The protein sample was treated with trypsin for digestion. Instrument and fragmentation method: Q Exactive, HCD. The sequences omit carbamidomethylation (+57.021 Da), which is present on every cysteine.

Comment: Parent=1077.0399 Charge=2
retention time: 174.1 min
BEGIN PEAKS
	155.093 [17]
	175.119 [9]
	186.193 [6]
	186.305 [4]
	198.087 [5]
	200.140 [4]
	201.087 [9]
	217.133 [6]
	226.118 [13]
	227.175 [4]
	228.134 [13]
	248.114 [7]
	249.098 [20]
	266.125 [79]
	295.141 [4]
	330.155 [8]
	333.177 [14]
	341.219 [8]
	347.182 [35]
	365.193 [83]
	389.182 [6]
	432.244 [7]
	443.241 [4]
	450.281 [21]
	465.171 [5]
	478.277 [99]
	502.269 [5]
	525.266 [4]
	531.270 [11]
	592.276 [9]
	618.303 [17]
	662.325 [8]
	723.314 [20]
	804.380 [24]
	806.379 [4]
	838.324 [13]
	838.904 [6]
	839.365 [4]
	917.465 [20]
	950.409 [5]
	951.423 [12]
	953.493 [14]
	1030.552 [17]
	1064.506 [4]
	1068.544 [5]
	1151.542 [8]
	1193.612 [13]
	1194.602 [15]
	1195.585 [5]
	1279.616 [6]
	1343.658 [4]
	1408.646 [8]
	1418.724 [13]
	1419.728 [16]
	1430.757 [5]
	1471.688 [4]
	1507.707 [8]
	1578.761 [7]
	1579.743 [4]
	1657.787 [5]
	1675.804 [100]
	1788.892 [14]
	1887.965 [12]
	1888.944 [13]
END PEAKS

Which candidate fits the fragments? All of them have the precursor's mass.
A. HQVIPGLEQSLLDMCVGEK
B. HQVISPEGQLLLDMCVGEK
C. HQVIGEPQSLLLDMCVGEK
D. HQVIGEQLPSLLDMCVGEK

A. The b and y ions that match come to 17 for A, 13 for B, 13 for C and 14 for D.

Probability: 99%
Peaks accounted for: internal QV-CO (200.14), internal LL (227.18), internal QV (228.13), b2-H2O (248.11), b2-NH3 (249.10), b2 (266.13), y3 (333.18), internal QVI (341.22), b3-H2O (347.18), b3 (365.19), y4 (432.24), a4 (450.28), b4 (478.28), internal PGLEQ (525.27), y5 (592.28), y6 (723.31), y8 (951.42), y9 (1064.51), y10 (1151.54), y11 (1279.62), y12 (1408.65), b13 (1430.76), y14 (1578.76), y15-H2O (1657.79), y15 (1675.80), y16 (1788.89), y17 (1887.97)